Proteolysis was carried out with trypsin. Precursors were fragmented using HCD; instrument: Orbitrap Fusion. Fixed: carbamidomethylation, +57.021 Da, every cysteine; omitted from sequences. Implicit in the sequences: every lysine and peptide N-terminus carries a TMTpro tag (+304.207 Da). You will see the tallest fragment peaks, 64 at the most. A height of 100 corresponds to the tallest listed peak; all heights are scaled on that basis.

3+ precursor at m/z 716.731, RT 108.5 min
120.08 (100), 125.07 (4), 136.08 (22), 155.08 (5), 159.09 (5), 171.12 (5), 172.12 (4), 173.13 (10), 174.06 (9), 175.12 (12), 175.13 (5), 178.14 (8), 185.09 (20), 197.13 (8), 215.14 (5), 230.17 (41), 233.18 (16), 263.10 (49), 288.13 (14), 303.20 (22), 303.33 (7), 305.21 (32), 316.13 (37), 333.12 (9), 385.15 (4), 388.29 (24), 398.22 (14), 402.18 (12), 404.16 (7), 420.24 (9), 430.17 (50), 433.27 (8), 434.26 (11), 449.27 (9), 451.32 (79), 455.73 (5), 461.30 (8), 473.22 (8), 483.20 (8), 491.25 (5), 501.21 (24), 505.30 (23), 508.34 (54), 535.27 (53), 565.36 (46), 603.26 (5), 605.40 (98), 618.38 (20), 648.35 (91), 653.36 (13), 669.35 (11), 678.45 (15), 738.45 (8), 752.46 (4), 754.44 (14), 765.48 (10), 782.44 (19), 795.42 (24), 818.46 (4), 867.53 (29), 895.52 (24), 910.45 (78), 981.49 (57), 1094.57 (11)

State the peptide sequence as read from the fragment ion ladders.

The 3+ precursor at m/z 716.731 corresponds to a neutral mass of 2147.171 Da.

Series: y; read from: C-terminus; start: water plus a proton (19.018):
y1 451.32: +432.30 = K(+304.21)
y2 565.36: +114.04 = N
y3 678.45: +113.09 = L/I
y4 765.48: +87.03 = S
Remaining mass between the last y ion and MH+: 1382.70 = residues left unassigned

Here is the b series, read from the N-terminus and starting from a proton (1.007):
b1 420.24: +419.23 = D with the terminal +304.21
b2 535.27: +115.03 = D
b3 648.35: +113.08 = L/I
b4 795.42: +147.07 = F
b5 910.45: +115.03 = D
b6 981.49: +71.04 = A
b7 1094.57: +113.08 = L/I

From b 1094.57, y 765.48 and the neutral mass: 289.14 = residues left unassigned

Combined: DDLFDAL[289.14 Da]SLNK. These steps give only the mass of each gap. L = Leu or Ile.

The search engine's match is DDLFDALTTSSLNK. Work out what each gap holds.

TTS weighs 289.127, for the gap of 289.14.
Total: 2147.161 Da calculated, 2147.171 Da from the precursor.

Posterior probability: 0.99
Fragment ions:
* 120.08 = F immonium
* 648.35 = b3
* 451.32 = y1
* 910.45 = b5
* 981.49 = b6
* 535.27 = b2
* 565.36 = y2
* 305.21 = cleaved tag
* 795.42 = b4
* 678.45 = y3
* 1094.57 = b7
* 765.48 = y4
* 420.24 = b1